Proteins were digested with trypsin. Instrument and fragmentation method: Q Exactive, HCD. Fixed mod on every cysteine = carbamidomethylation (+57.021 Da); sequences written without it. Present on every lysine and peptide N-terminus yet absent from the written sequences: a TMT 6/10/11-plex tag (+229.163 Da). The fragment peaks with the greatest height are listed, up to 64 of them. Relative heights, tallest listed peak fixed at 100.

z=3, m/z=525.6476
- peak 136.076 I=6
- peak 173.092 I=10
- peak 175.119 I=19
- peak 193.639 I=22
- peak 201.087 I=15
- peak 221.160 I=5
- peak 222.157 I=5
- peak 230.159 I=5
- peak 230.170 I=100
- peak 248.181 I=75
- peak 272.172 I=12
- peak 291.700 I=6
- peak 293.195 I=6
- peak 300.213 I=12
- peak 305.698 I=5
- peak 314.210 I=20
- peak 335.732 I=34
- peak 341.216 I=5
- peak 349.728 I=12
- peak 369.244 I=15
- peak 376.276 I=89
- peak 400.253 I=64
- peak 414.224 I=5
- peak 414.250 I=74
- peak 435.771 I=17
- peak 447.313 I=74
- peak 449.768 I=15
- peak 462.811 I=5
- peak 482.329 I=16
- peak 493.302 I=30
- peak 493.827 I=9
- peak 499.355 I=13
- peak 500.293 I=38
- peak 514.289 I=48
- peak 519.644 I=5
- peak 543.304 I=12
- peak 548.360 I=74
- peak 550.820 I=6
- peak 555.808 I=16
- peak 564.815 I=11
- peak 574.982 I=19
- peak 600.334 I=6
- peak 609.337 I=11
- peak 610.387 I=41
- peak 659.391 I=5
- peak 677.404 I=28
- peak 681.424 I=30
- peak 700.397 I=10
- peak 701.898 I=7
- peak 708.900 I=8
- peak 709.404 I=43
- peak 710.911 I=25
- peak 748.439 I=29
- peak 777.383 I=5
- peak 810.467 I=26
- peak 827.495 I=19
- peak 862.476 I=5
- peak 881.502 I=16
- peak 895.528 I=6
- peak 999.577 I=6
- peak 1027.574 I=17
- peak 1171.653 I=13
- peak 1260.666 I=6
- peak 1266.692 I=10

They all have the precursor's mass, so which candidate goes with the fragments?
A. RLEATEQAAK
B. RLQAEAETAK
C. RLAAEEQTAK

The answer is B.

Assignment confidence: very strong
Peaks accounted for: 173.092 is TA internal, 193.639 is b1^2+, 201.087 is AE internal, 230.170 is cleaved tag, 305.698 is b3-NH3^2+, 314.210 is b3^2+, 341.216 is b4-NH3^2+, 349.728 is b4^2+, 376.276 is y1, 414.250 is b5^2+, 447.313 is y2, 449.768 is b6^2+, 482.329 is b2-NH3, 499.355 is b2, 514.289 is b7^2+, 519.644 is precursor-H2O^3+, 548.360 is y3, 555.808 is b8-H2O^2+, 564.815 is b8^2+, 600.334 is b9^2+, 610.387 is b3-NH3, 659.391 is y4-H2O, 677.404 is y4, 681.424 is b4-NH3, 748.439 is y5, 810.467 is b5-NH3, 827.495 is b5, 881.502 is b6-NH3, 999.577 is a7, 1027.574 is b7, 1171.653 is y9-H2O